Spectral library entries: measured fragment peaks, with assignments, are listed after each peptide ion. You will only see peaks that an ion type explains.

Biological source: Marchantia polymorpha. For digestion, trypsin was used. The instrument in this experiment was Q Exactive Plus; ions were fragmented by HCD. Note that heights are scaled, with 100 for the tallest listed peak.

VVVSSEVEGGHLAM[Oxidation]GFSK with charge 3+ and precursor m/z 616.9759
102.0549 4 imm E
120.0804 4 imm F
129.1019 9 y1-H2O
147.1124 7 y1
171.1485 100 a2
199.1433 63 b2
201.1220 2 internal EV-CO
217.0812 6 internal SE
229.1171 4 internal EV
234.1438 11 y2
286.1020 6 internal SSE-H2O
298.2109 5 b3
304.1128 10 internal SSE
381.2131 2 y3
403.1808 11 internal VSSE
438.2329 6 y4
510.7468 4 y10 2+
521.2689 3 y5-CH4SO
566.2639 4 y11-H2O 2+
575.2679 7 y11 2+
585.2684 5 y5
592.3063 4 y6-CH4SO
624.8056 11 y12 2+
656.3049 8 y6
680.3214 3 y13-H2O 2+
689.3218 5 y13 2+
700.8365 6 y14-CH4SO 2+
723.8297 3 y14-H2O 2+
732.8399 12 y14 2+
744.3547 9 y15-CH4SO 2+
767.3490 5 y15-H2O 2+
769.3824 5 y7
776.3560 28 y15 2+
793.8887 12 y16-CH4SO 2+
816.8792 3 y16-H2O 2+
825.8906 29 y16 2+
875.4190 4 y17 2+
906.4441 2 y8
956.4916 8 y10-CH4SO
963.4637 5 y9
1020.4960 13 y10
1085.5300 8 y11-CH4SO
1149.5345 15 y11
1184.5945 3 y12-CH4SO
1248.5835 5 y12
Reliability: 0.99

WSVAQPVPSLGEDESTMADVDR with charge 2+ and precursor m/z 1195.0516
101.0708 4 imm Q
159.0910 16 imm W
169.1330 8 internal PV-CO
171.1120 5 internal VA
175.1184 10 y1
187.1070 6 internal SV
197.1281 5 internal PV
200.1023 16 internal AQ
256.1075 14 b2-H2O
258.1445 4 internal SVA
274.1181 13 b2
299.1696 9 internal VAQ
325.1854 8 internal QPV
355.1748 29 b3-H2O
373.1856 13 b3
389.2128 12 y3
416.2280 6 a4
444.2227 17 b4
504.2378 5 y4
544.2850 6 a5
554.2697 14 b5-H2O
555.2555 8 b5-NH3
572.2805 24 b5
575.2724 5 y5
669.3350 4 b6
706.3201 5 y6
750.3897 6 b7-H2O
768.4008 14 b7
811.3511 35 y15 2+
894.3954 6 y8
909.4099 10 y17 2+
964.4361 10 y18-H2O 2+
973.4476 4 y18 2+
1023.4375 10 y9
1138.4647 6 y10
1324.5254 20 y12
1437.6067 6 y13
1524.6407 5 y14
1621.6982 100 y15
1720.7539 6 y16
1817.8174 79 y17
1928.8358 4 y18-NH3
Reliability: 0.99